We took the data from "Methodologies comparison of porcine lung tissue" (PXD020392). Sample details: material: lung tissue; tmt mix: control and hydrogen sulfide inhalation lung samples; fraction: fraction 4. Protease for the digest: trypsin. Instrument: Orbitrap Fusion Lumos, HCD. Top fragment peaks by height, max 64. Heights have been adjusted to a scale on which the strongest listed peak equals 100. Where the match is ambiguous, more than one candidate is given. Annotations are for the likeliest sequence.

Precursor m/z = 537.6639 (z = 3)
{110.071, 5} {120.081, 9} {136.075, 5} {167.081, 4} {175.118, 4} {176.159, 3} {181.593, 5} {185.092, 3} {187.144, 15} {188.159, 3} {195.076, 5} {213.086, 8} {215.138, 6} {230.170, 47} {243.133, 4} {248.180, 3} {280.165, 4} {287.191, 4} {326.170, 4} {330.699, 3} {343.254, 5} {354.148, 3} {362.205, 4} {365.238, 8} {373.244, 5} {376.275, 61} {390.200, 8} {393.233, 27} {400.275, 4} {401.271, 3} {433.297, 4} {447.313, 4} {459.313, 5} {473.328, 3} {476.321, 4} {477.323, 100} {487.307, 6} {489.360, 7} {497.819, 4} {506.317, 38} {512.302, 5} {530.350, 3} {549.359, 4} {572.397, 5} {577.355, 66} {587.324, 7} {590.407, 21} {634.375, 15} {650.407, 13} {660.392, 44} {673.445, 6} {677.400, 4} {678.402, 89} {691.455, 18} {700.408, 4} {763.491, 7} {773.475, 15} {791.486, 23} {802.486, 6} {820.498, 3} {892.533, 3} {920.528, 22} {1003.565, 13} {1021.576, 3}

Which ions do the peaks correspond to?
ion	m/z
y1	376.275
y2	477.323
y3	590.407
y4	691.455
y5	820.498
b1	393.233
b2	506.317
b3	577.355
b4	678.402
b5	791.486
b6	920.528
b7	1021.576
y2-H2O	459.313
y3-H2O	572.397
y3-NH3++	287.191
y4-H2O	673.445
y5-H2O	802.486
b4-H2O	660.392
b5-H2O	773.475
b7-H2O	1003.565
a1	365.238
a3	549.359
a4	650.407
a5	763.491
a6	892.533
internal-TL-CO	187.144
internal-TL	215.138
internal-LE	243.133
imm. Y	136.075
whole tag	230.170

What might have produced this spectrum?
(tmt)-YLATLETLTK(tmt)
ID confidence: 0.99

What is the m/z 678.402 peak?
The identity of the m/z 678.402 peak is b4: the first 4 residues (YLAT), charge 1+.